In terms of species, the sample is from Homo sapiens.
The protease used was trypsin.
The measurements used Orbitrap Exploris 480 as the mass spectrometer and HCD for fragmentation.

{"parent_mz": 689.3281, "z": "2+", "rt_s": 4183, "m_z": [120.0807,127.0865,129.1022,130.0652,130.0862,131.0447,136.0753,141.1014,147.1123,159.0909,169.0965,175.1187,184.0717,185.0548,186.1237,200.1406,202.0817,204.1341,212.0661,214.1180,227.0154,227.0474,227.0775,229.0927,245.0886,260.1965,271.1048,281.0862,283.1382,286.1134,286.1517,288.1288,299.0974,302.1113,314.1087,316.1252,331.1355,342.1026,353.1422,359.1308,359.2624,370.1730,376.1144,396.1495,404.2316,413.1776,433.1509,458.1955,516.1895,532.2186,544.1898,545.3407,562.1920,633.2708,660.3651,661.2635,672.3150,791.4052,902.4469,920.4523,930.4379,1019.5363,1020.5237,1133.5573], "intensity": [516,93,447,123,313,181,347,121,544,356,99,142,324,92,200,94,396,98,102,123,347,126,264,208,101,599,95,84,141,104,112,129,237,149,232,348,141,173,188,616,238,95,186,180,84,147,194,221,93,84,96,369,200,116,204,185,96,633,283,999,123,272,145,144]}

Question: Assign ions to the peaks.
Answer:
- 147.11: y1 +K
- 260.20: y2 +L
- 359.26: y3 +V
- 545.34: y4 +W
- 660.37: y5 +D
- 791.41: y6 +M
- 920.45: y7 +E
- 1019.54: y8 +V
- 1133.56: y9 +N
- 131.04: b1 +[Carbamyl]-S
- 245.09: b2 +N
- 359.13: b3 +N
- 458.20: b4 +V
- 129.10: y1-H2O
- 130.09: y1-NH3
- 902.45: y7-H2O
- 227.08: b2-H2O
- 342.10: b3-NH3
- 331.14: a3
- 186.12: int. NV-CO
- 214.12: int. NV
- 229.09: int. NN
- 286.15: int. WV
- 302.11: int. DW
- 376.11: int. EMD
- 433.15: int. MDW
- 532.22: int. MDWV
- 562.19: int. EMDW
- 159.09: immonium W

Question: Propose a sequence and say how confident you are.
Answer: [Carbamyl]-SNNVEMDWVLK - 90%

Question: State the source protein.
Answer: Heterogeneous nuclear ribonucleoprotein H (HNRNPH1, P31943), residues 88 to 98.

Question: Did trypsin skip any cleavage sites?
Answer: The peptide contains none.

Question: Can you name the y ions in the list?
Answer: y1, y2, y3, y4, y5, y6, y7, y8 and y9.

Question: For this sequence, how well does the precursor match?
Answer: The theoretical value, m/z 689.3270, yields a relative error of +1.6 ppm.